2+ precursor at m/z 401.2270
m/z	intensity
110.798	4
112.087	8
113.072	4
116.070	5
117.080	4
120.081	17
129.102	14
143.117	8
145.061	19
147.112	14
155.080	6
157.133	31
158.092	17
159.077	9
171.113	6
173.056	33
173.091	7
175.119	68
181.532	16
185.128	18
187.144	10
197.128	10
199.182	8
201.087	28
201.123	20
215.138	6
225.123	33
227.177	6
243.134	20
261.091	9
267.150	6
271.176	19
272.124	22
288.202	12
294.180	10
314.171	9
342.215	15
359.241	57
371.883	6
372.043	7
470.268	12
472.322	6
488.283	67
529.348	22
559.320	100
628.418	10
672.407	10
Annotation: {"Imm-R-NH3": 112.09, "LA-CO internal": 157.13, "y1-NH3": 158.09, "AE-CO internal": 173.09, "y1": 175.12, "LA internal": 185.13, "AE internal": 201.09, "a2": 215.14, "b2-H2O": 225.12, "b2": 243.13, "y2-NH3": 271.18, "y2": 288.20, "b3": 314.17, "y3-NH3": 342.22, "y3": 359.24, "y4-H2O": 470.27, "y4": 488.28, "y5": 559.32, "y6": 672.41}
Top candidate: (ac)-SLAEAIR
Certainty: 0.99
Alternative assignments: none
Modifications: acetylation on the N-terminus
Chemical formula: C34H60N10O12
Theoretical neutral mass: 800.4392 Da
From protein: Neutrophil cytosol factor 2 (Ncf2, O70145)
Protein positions: 2-8
Taxon: Mus musculus
Order not fixed by the main ion series: none
Further peaks fit a co-eluting peptide: GDVGLLAR, 2+, precursor 400.73. Ions: b2 173.06, b3 272.12, y4 472.32, y5 529.35, y6 628.42

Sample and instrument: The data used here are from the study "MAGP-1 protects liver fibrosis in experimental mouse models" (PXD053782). The sample was obtained from Mus musculus. Recorded for this sample: material: liver extracellular matrix scaffold; genotype: wild type (Mfap2+/+ littermate); treatment: carbon tetrachloride (CCl4) injection; time: 8 weeks of CCl4; extract: decellularized insoluble matrix, in-solution digest. Protein digestion was performed with trypsin. Fragmentation: HCD; instrument: LTQ Orbitrap Elite.